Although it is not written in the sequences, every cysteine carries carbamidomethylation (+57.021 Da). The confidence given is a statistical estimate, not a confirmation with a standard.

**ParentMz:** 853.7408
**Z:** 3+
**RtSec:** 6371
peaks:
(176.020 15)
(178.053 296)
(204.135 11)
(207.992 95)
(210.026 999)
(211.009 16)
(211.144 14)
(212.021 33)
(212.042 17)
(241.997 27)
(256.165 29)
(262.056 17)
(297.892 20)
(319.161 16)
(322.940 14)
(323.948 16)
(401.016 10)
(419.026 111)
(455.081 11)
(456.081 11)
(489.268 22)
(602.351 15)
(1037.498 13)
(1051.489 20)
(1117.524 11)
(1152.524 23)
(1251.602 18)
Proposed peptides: {"GVVACSAGNHAQGVSLSCAMLGIDGK": "fairly confident, 90%"}
Modified residues: only the fixed ones
Elemental formula: C104H175N33O36S3
Calculated mass: 2558.2040 Da
Mass error: -1.3 ppm
Explained intensity: 8%
Source protein: L-threonine dehydratase catabolic TdcB (tdcB, P0AGF8)
Location: 77-102
Precursor neutral mass: 2558.201 Da
Order taken from the database: G1-V3, A4-Q12, G13-V14, S15-L16, S17-M20, G22-I23, G25-K26
Fragment assignments: b3 (256.165), b12 (1152.524), y5 (489.268), y10 (1051.489), y12 (1251.602), y3 (319.161), y6 (602.351), y2 (204.135)

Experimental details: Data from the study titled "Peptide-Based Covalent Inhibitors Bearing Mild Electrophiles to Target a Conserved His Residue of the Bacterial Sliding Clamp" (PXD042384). Organism of origin: Escherichia coli. Peptide-based targeted covalent inhibitors carrying mild electrophiles were designed to bind His175 of the Escherichia coli sliding clamp. Pull-down proteomics was used to test whether the chloroacetamide-based inhibitor engages the sliding clamp selectively in bacterial lysate. For digestion, trypsin was used. The peptides were measured on Q Exactive.